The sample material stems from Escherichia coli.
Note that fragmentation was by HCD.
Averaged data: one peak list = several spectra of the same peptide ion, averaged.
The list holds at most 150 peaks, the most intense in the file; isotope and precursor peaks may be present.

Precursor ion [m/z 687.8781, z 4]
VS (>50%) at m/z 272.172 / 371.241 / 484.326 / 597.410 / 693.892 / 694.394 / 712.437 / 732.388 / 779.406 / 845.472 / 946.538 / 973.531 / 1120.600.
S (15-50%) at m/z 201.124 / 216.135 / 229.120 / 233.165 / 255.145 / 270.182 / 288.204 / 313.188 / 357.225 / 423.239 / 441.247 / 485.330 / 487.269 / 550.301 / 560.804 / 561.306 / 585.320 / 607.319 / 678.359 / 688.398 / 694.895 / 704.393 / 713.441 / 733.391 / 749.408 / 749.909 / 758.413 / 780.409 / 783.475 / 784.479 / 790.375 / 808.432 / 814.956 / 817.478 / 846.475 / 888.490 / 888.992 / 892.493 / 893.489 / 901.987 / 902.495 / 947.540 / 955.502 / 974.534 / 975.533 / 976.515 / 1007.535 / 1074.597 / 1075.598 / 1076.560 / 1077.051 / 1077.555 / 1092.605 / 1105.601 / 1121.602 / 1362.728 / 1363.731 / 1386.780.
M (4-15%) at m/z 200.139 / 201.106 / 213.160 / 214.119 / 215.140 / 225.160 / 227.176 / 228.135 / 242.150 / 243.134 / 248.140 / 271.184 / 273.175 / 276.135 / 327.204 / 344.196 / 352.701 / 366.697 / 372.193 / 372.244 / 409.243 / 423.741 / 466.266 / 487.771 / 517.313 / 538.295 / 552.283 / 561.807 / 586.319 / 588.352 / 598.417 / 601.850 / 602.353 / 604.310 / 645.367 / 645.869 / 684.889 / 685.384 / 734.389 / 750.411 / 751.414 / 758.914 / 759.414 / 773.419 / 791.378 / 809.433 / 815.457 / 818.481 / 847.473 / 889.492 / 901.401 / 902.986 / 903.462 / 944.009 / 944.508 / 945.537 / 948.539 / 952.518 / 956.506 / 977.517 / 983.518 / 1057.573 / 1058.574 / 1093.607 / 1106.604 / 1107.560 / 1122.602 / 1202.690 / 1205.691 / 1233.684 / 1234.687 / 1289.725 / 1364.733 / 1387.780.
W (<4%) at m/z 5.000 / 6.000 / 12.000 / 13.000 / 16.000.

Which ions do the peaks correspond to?
b2 (201.124), internal IV (213.160), internal IE-CO (215.140), internal SK (216.135), internal II (227.176), internal DI (229.120), internal LQ (242.150), internal IE (243.134), internal QF-CO (248.140), y2-NH3 (255.145), y2 (272.172), y2 M+1 (273.175), internal QF (276.135), internal PSK (313.188), internal SKQ (344.196), b3 (357.225), b6 2+ (366.697), y3 (371.241), y3 M+1 (372.244), b7 2+ (423.239), b7 2+ M+1 (423.741), internal PSKQ (441.247), y4 (484.326), y4 M+1 (485.330), b8 2+ (487.269), b8 2+ M+1 (487.771), b9 2+ (560.804), b9 2+ M+1 (561.306), b9 2+ M+2 (561.807), b5 (585.320), b5 M+1 (586.319), y5 (597.410), y5 M+1 (598.417), y10 2+ (601.850), y10 2+ M+1 (602.353), internal PSKQY (604.310), y11 2+ (645.367), y11 2+ M+1 (645.869), y12-H2O 2+ (684.889), y12-NH3 2+ (685.384), y12 2+ (693.892), y12 2+ M+1 (694.394), y12 2+ M+2 (694.895), a6 (704.393), y6 (712.437), y6 M+1 (713.441), b6 (732.388), b6 M+1 (733.391), b6 M+2 (734.389), y13-H2O 2+ (749.408), y13-H2O 2+ M+1 (749.909), y13-H2O 2+ M+2 (750.411), y13 2+ (758.413), y13 2+ M+1 (758.914), y13 2+ M+2 (759.414), y7 (783.475), y7 M+1 (784.479), y14 2+ (814.956), y14 2+ M+1 (815.457), a7 (817.478), a7 M+1 (818.481), b7 (845.472), b7 M+1 (846.475), b7 M+2 (847.473), y15 2+ (888.490), y15 2+ M+1 (888.992), y15 2+ M+2 (889.492), b15 2+ (901.987), b15 2+ M+1 (902.495), b15 2+ M+2 (902.986), y16-NH3 2+ (944.009), y16-NH3 2+ M+1 (944.508), a8 (945.537), y8 (946.538), y8 M+1 (947.540), y8 M+2 (948.539), y16 2+ (952.518), b8 (973.531), b8 M+1 (974.534), b8 M+2 (975.533), b16 2+ (983.518), y9-NH3 (1057.573), y9-NH3 M+1 (1058.574), y9 (1074.597), y9 M+1 (1075.598), b18 2+ (1076.560), b18 2+ M+1 (1077.051), b18 2+ M+2 (1077.555), a9 (1092.605), a9 M+1 (1093.607), b9 (1120.600), b9 M+1 (1121.602), b9 M+2 (1122.602), y10 (1202.690), a10 (1205.691), b10 (1233.684), b10 M+1 (1234.687), y11 (1289.725), b11 (1362.728), b11 M+1 (1363.731), b11 M+2 (1364.733), y12 (1386.780), y12 M+1 (1387.780)

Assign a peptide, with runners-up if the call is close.
1. TVRPMFLQFIEPSKQYADIIVPR - 99%

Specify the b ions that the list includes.
b2, b3, b5, b6, b7, b8, b9, b10, b11, b15, b16 and b18.

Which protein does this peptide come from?
Uridine kinase (udk, P0A8F4), residues 171 to 193.

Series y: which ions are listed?
y2, y3, y4, y5, y6, y7, y8, y9, y10, y11, y12, y13, y14, y15 and y16.